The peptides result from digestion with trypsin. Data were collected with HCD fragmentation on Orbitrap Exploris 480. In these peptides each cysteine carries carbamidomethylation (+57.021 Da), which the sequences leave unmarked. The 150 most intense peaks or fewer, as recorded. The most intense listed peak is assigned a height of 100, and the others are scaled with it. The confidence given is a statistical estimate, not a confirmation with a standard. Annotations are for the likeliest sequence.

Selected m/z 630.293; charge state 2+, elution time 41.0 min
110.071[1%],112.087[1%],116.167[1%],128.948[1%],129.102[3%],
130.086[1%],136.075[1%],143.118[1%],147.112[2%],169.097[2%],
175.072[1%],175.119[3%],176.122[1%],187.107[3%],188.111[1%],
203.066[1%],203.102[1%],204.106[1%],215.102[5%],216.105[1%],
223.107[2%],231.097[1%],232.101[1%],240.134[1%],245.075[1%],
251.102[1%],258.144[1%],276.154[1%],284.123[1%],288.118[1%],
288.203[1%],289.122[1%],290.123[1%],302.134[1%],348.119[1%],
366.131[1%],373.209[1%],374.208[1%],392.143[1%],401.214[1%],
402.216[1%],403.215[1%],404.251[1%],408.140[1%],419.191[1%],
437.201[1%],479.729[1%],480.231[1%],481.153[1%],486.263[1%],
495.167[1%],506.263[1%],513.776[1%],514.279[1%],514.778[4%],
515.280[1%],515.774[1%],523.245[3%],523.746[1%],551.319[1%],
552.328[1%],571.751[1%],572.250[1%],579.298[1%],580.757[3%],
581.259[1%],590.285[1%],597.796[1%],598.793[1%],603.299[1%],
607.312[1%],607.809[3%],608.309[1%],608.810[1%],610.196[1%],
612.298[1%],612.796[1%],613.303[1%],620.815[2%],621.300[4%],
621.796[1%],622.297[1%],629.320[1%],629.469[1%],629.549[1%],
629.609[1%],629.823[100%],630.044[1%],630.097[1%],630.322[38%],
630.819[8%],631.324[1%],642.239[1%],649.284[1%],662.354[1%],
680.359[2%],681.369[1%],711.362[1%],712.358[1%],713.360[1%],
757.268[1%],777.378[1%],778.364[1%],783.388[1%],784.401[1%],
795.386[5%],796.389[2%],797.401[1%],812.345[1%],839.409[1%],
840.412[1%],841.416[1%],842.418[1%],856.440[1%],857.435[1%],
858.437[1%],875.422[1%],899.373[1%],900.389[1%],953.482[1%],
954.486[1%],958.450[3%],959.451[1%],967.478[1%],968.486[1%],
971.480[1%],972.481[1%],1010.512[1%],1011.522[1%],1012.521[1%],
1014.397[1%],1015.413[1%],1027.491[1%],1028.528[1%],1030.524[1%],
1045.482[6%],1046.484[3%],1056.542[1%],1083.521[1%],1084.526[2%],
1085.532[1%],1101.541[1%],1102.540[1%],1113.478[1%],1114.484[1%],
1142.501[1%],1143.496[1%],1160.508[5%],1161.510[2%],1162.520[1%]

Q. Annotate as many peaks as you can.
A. {"147.112": "y1 +K", "276.154": "y2 +E", "404.251": "y3 +K", "551.319": "y4 +F", "680.359": "y5 +E", "795.386": "y6 +D", "958.450": "y7 +Y", "479.729": "y7^2", "1045.482": "y8 +S", "523.245": "y8^2", "1160.508": "y9 +D", "580.757": "y9^2", "215.102": "b2 +VD", "302.134": "b3 +S", "1113.478": "b9", "129.102": "y1-H2O", "130.086": "y1-NH3", "258.144": "y2-H2O", "662.354": "y5-H2O", "777.378": "y6-H2O", "778.364": "y6-NH3", "1142.501": "y9-H2O", "571.751": "y9-H2O^2", "284.123": "b3-H2O", "187.107": "a2", "175.072": "int. DS-CO", "203.066": "int. DS", "223.107": "int. SY-CO", "245.075": "int. DE", "251.102": "int. SY", "348.119": "int. DSY-H2O", "366.131": "int. DSY", "392.143": "int. DEF", "408.140": "int. YDE", "481.153": "int. DSYD", "136.075": "immonium Y", "188.111": "a2 iso1", "216.105": "b2 iso1", "480.231": "y7^2 iso1", "523.746": "y8^2 iso1", "572.250": "y9-H2O^2 iso1", "581.259": "y9^2 iso1", "796.389": "y6 iso1", "959.451": "y7 iso1", "1046.484": "y8 iso1", "1114.484": "b9 iso1", "1143.496": "y9-H2O iso1", "1161.510": "y9 iso1", "1162.520": "y9 iso2"}

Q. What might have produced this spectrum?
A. VDSYDEFKEK (99%)

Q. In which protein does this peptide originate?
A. Proline--tRNA ligase (proS, A0A139L347, Bacteroides intestinalis), residues 447 to 456.

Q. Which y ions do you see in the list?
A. y1, y2, y3, y4, y5, y6, y7, y8 and y9.